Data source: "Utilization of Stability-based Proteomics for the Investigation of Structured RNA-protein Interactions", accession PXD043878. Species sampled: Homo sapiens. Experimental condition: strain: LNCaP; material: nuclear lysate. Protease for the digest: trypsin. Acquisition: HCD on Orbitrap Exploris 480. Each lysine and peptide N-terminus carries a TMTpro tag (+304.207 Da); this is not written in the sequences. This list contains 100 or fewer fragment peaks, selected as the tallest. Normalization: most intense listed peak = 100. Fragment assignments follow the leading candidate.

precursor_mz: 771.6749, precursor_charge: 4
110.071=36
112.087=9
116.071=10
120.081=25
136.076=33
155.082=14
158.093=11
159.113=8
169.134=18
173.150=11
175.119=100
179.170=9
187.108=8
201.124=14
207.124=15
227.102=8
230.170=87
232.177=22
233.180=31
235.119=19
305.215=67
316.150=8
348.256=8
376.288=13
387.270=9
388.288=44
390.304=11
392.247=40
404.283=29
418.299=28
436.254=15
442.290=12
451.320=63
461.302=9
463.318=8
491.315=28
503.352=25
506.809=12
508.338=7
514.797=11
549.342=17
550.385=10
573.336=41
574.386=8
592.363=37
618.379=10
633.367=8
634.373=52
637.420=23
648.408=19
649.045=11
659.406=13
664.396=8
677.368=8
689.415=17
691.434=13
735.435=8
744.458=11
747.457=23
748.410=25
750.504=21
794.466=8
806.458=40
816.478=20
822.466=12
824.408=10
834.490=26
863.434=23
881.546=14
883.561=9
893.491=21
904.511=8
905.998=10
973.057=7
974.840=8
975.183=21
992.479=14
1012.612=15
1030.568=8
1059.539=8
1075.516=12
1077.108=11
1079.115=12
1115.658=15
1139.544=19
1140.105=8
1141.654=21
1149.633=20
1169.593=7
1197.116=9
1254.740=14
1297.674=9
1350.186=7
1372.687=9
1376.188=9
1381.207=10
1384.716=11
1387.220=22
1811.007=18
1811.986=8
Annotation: y1 +R (175.119) | y4 +YLK (883.561) | y4(2+) (442.290) | y5 +E (1012.612) | y5(2+) (506.809) | y6 +E (1141.654) | y7 +I (1254.740) | y10(2+) +EEK (973.057) | y10(3+) (649.045) | b1 +S (392.247) | b2 +V (491.315) | b3 +T (592.363) | b4 +V (691.434) | b5 +D (806.458) | b6 +S (893.491) | y1-17 (158.093) | a2 (463.318) | internal-TVD (316.150) | immonium R-17 (112.087) | immonium Y (136.076) | whole tag (305.215)
Possible sequences:
1) SVTVDSMDEEKIEEYLKR	99%
Mods: only the fixed ones; Elemental formula: C116[13C]21H226N26[15N]6O44S; Calculated monoisotopic mass: 3082.6678 Da; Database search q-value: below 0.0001; Protein: Transcription initiation factor IIE subunit beta (GTF2E2, P29084); Precursor neutral mass: 3082.670 Da; Residues the ladder does not order: M7-D8, E9-K11, Y15-K17